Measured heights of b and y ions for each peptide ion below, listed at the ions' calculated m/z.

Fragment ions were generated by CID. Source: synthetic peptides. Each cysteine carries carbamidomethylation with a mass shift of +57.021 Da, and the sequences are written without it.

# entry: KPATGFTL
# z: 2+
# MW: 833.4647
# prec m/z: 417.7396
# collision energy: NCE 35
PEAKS
703.377;1.000 [b7] 602.330;0.487 [b6] 233.150;0.366 [y2]
132.102;0.211 [y1] 352.192;0.149 [b7 2+] 398.240;0.080 [b4]
609.324;0.065 [y6] 226.155;0.064 [b2] 297.192;0.062 [b3]
538.287;0.046 [y5] 380.218;0.019 [y3] 455.261;0.019 [b5]
437.239;0.016 [y4] 706.377;0.010 [y7] 301.668;0.004 [b6 2+]
228.134;0.001 [b5 2+]

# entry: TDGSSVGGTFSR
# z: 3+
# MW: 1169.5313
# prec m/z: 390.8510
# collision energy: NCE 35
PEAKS
175.119;1.000 [y1] 217.082;0.999 [b2] 361.135;0.836 [b4]
409.219;0.536 [y3] 449.225;0.511 [y9 2+] 312.659;0.496 [y6 2+]
362.193;0.494 [y7 2+] 262.151;0.464 [y2] 547.236;0.388 [b6]
274.103;0.276 [b3] 448.167;0.274 [b5] 510.267;0.173 [y4]
284.148;0.170 [y5 2+] 535.249;0.116 [y11 2+] 624.310;0.102 [y6]
255.637;0.100 [y4 2+] 405.709;0.094 [y8 2+] 604.257;0.071 [b7]
661.279;0.064 [b8] 205.113;0.050 [y3 2+] 567.289;0.046 [y5]
762.326;0.014 [b9]

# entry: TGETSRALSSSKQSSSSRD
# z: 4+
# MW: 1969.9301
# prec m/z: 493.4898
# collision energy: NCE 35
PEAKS
604.961;1.000 [y17 3+] 561.947;0.736 [y16 3+] 623.968;0.634 [y18 3+]
578.265;0.424 [y11 2+] 528.264;0.167 [y15 3+] 534.749;0.084 [y10 2+]
464.210;0.068 [y4] 408.714;0.066 [b8 2+] 638.274;0.047 [y6]
159.076;0.047 [b2] 474.239;0.044 [b14 3+] 288.119;0.041 [b3]
385.846;0.033 [y11 3+] 634.807;0.029 [y12 2+] 703.337;0.028 [b7]
551.242;0.027 [y5] 445.228;0.026 [b13 3+] 766.333;0.024 [y7]
670.326;0.024 [y13 2+] 613.305;0.023 [b18 3+] 452.230;0.022 [b9 2+]
603.310;0.020 [b12 2+] 447.220;0.019 [y13 3+] 447.717;0.019 [y8 2+]
352.172;0.019 [b7 2+] 383.670;0.014 [y7 2+] 389.167;0.014 [b4]
499.253;0.013 [y14 3+] 816.421;0.013 [b8] 377.178;0.012 [y3]
316.654;0.011 [b6 2+] 423.541;0.010 [y12 3+] 632.300;0.009 [b6]
1077.517;0.005 [b11] 667.339;0.005 [b13 2+] 532.260;0.004 [b16 3+]
561.271;0.004 [b17 3+] 319.641;0.004 [y6 2+] 903.453;0.004 [b9]
710.855;0.003 [b14 2+] 232.609;0.003 [y4 2+] 748.377;0.003 [y14 2+]
754.371;0.003 [b15 2+] 402.542;0.003 [b12 3+] 919.454;0.003 [b18 2+]
276.125;0.003 [y5 2+] 290.146;0.002 [y2] 298.814;0.001 [y8 3+]
894.428;0.001 [y8] 990.485;0.001 [b10] 495.746;0.001 [b10 2+]
841.403;0.001 [b17 2+] 981.460;0.001 [y9] 842.416;0.001 [y16 2+]
189.093;0.001 [y3 2+] 1205.612;0.001 [b12] 797.887;0.001 [b16 2+]
491.233;0.001 [y9 2+] 1155.524;0.001 [y11]

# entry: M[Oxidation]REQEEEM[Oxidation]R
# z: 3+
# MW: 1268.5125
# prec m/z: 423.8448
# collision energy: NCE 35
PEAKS
345.647;1.000 [b5 2+] 410.169;0.157 [b6 2+] 580.240;0.118 [y4]
451.197;0.107 [y3] 281.126;0.069 [b4 2+] 322.154;0.061 [y2]
561.245;0.052 [b4] 709.282;0.043 [y5] 433.186;0.028 [b3]
217.097;0.022 [b3 2+] 474.690;0.020 [b7 2+] 690.288;0.016 [b5]
304.144;0.013 [b2] 355.145;0.011 [y5 2+] 175.119;0.008 [y1]
819.330;0.004 [b6] 548.208;0.003 [b8 2+]

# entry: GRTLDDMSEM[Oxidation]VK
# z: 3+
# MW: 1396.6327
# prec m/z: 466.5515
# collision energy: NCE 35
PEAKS
609.291;1.000 [y5] 395.182;0.844 [b7 2+] 438.698;0.505 [b8 2+]
522.259;0.394 [y4] 305.149;0.321 [y5 2+] 428.183;0.226 [y7 2+]
428.262;0.226 [b4] 370.669;0.200 [y6 2+] 592.762;0.174 [y10 2+]
626.271;0.168 [b11 2+] 658.315;0.166 [b6] 329.661;0.135 [b6 2+]
393.217;0.108 [y3] 789.356;0.107 [b7] 576.737;0.083 [b10 2+]
543.289;0.070 [b5] 503.219;0.068 [b9 2+] 147.113;0.062 [y1]
485.696;0.053 [y8 2+] 246.181;0.045 [y2] 315.178;0.043 [b3]
740.332;0.042 [y6] 272.148;0.034 [b5 2+] 542.238;0.033 [y9 2+]
197.112;0.023 [y3 2+] 876.388;0.014 [b8] 158.092;0.010 [b3 2+]
214.130;0.007 [b2] 855.359;0.005 [y7] 1005.431;0.004 [b9]

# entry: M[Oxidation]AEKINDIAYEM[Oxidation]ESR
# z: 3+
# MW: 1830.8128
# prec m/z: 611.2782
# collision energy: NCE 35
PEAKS
830.335;1.000 [y6] 901.372;0.855 [y7] 415.671;0.747 [y6 2+]
667.272;0.620 [y5] 501.750;0.594 [b9 2+] 583.282;0.472 [b10 2+]
466.231;0.453 [b8 2+] 1002.492;0.446 [b9] 818.371;0.400 [b7]
451.190;0.395 [y7 2+] 538.229;0.371 [y4] 409.689;0.310 [b7 2+]
931.455;0.282 [b8] 647.803;0.264 [b11 2+] 785.842;0.232 [b13 2+]
829.358;0.148 [b14 2+] 721.321;0.145 [b12 2+] 391.194;0.129 [y3]
807.377;0.102 [y13 2+] 262.151;0.094 [y2] 507.732;0.067 [y8 2+]
703.344;0.062 [b6] 565.245;0.058 [y9 2+] 842.896;0.051 [y14 2+]
1165.556;0.037 [b10] 476.217;0.033 [b4] 742.856;0.032 [y12 2+]
334.139;0.032 [y5 2+] 348.122;0.023 [b3] 219.080;0.019 [b2]
352.176;0.015 [b6 2+] 175.119;0.013 [y1] 622.267;0.012 [y10 2+]
269.618;0.012 [y4 2+] 1294.598;0.009 [b11] 1014.456;0.009 [y8]
1129.483;0.008 [y9] 295.154;0.003 [b5 2+] 196.100;0.001 [y3 2+]
1657.708;0.001 [b14]

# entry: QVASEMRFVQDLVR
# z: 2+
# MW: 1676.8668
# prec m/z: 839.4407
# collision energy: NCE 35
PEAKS
1291.610;1.000 [b11] 387.271;0.721 [y3] 1292.678;0.455 [y10]
582.321;0.425 [y9 2+] 876.494;0.203 [y7] 1503.762;0.202 [b13]
775.411;0.175 [y13 2+] 725.877;0.146 [y12 2+] 802.388;0.121 [b7]
729.425;0.108 [y6] 630.357;0.100 [y5] 1176.583;0.084 [b10]
646.286;0.084 [b6] 646.309;0.084 [b11 2+] 502.298;0.066 [y4]
1048.524;0.061 [b9] 1404.694;0.048 [b12] 949.456;0.045 [b8]
690.359;0.042 [y11 2+] 1163.635;0.041 [y9] 1032.595;0.039 [y8]
752.385;0.037 [b13 2+] 702.851;0.036 [b12 2+] 515.246;0.021 [b5]
475.232;0.018 [b8 2+] 299.171;0.018 [b3] 274.187;0.016 [y2]
1379.710;0.016 [y11] 1450.747;0.014 [y12] 524.766;0.011 [b9 2+]
386.203;0.004 [b4] 1549.816;0.004 [y13] 588.795;0.003 [b10 2+]

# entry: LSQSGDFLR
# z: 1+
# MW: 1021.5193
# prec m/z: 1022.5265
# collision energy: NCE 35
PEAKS
435.271;1.000 [y3] 694.352;0.105 [y6] 822.410;0.056 [y7]
607.320;0.055 [y5] 735.331;0.055 [b7] 848.415;0.047 [b8]
909.442;0.044 [y8] 550.298;0.036 [y4] 588.262;0.026 [b6]
416.214;0.016 [b4] 473.235;0.013 [b5] 288.203;0.003 [y2]

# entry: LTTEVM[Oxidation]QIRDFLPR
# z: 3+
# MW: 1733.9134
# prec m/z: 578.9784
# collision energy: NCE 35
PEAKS
760.898;1.000 [y12 2+] 645.853;0.146 [y10 2+] 710.374;0.136 [y11 2+]
811.422;0.117 [y13 2+] 596.319;0.081 [y9 2+] 215.139;0.056 [b2]
544.792;0.041 [b9 2+] 402.230;0.041 [y6 2+] 647.351;0.033 [y5]
458.772;0.025 [y7 2+] 522.801;0.025 [y8 2+] 532.324;0.023 [y4]
544.298;0.016 [b5] 445.229;0.015 [b4] 602.306;0.013 [b10 2+]
916.536;0.013 [y7] 691.333;0.012 [b6] 803.452;0.011 [y6]
385.256;0.008 [y3] 819.392;0.008 [b7] 780.908;0.008 [b13 2+]
932.476;0.007 [b8] 272.172;0.006 [y2] 675.840;0.004 [b11 2+]
732.382;0.004 [b12 2+] 175.119;0.004 [y1] 324.179;0.003 [y5 2+]
316.187;0.003 [b3] 1203.604;0.001 [b10] 193.132;0.001 [y3 2+]
1044.595;0.001 [y8]

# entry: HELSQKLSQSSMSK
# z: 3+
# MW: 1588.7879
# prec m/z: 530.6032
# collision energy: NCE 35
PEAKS
662.350;1.000 [y12 2+] 754.340;0.794 [y7] 726.872;0.699 [y13 2+]
418.735;0.409 [b7 2+] 867.424;0.333 [y8] 723.378;0.322 [b6]
267.109;0.304 [b2] 595.283;0.243 [b5] 498.263;0.217 [y9 2+]
362.193;0.168 [b6 2+] 667.308;0.156 [y6] 605.808;0.154 [y11 2+]
539.249;0.151 [y5] 380.193;0.126 [b3] 467.225;0.117 [b4]
722.348;0.110 [b13 2+] 462.251;0.099 [b8 2+] 452.217;0.093 [y4]
434.216;0.086 [y8 2+] 234.116;0.079 [b4 2+] 234.145;0.079 [y2]
613.312;0.065 [b11 2+] 678.832;0.034 [b12 2+] 995.519;0.032 [y9]
365.185;0.030 [y3] 562.292;0.023 [y10 2+] 569.796;0.017 [b10 2+]
836.462;0.017 [b7] 377.674;0.014 [y7 2+] 334.158;0.013 [y6 2+]
923.495;0.011 [b8] 270.128;0.008 [y5 2+] 183.096;0.007 [y3 2+]
1210.610;0.005 [y11] 1051.553;0.004 [b9] 298.145;0.003 [b5 2+]
1138.585;0.003 [b10] 526.280;0.001 [b9 2+] 1123.578;0.001 [y10]
1225.617;0.001 [b11]

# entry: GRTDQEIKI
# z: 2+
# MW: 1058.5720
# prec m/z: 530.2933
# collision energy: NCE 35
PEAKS
800.390;1.000 [b7] 687.306;0.547 [b6] 430.204;0.207 [b4]
260.197;0.184 [y2] 373.208;0.176 [y6 2+] 373.281;0.176 [y3]
630.382;0.096 [y5] 928.485;0.068 [b8] 558.263;0.038 [b5]
464.746;0.036 [b8 2+] 344.156;0.018 [b6 2+] 502.324;0.018 [y4]
400.698;0.013 [b7 2+] 846.457;0.011 [y7] 214.130;0.007 [b2]
745.409;0.004 [y6] 315.178;0.004 [b3] 423.732;0.002 [y7 2+]